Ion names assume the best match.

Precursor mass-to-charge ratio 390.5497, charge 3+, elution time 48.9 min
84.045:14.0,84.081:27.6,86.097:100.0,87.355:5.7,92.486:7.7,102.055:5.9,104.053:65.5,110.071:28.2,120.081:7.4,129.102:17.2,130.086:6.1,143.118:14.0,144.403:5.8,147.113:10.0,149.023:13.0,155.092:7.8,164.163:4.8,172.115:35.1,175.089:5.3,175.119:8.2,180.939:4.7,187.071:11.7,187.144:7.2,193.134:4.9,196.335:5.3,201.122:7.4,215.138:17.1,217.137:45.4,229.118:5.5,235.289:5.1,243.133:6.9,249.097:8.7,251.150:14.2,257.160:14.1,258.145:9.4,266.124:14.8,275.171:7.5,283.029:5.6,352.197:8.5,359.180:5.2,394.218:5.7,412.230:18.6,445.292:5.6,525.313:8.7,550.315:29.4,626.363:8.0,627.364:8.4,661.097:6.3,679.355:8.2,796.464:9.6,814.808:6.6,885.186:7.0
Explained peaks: 84.045 [immonium E-H2O]; 84.081 [immonium K-NH3]; 86.097 [immonium L/I]; 102.055 [immonium E]; 104.053 [immonium M]; 110.071 [immonium H]; 129.102 [y1-H2O]; 130.086 [y1-NH3]; 147.113 [y1]; 187.071 [internal-EG]; 187.144 [internal-LT-CO]; 215.138 [internal-LT]; 217.137 [a2]; 243.133 [internal-LE]; 251.150 [internal-LH]; 257.160 [y2-H2O]; 258.145 [y2-NH3]; 266.124 [internal-HQ]; 275.171 [y2]; 352.197 [internal-TLH]; 394.218 [y3-H2O]; 412.230 [y3]; 525.313 [y4]; 626.363 [y5]; 796.464 [y7]
Best match: MLEGLTLHQK
Probability correct: 99%
Modifications: none
Formula: C51H88N14O15S
Calculated mass: 1168.6274 Da
Intensity explained: 67%
Bond coverage: 6 of 9
Protein match: Glutathione S-transferase rho (LOC115579343, A0A671U273)
Position in protein: 174-183
Organism: Sparus aurata
Observed mass: 1168.627 Da
Stretches of unproven order: M1-E3, G4-L5

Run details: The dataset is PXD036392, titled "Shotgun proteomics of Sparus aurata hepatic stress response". The sample comes from Sparus aurata. Protein digestion was performed with trypsin. Instrument = Q Exactive.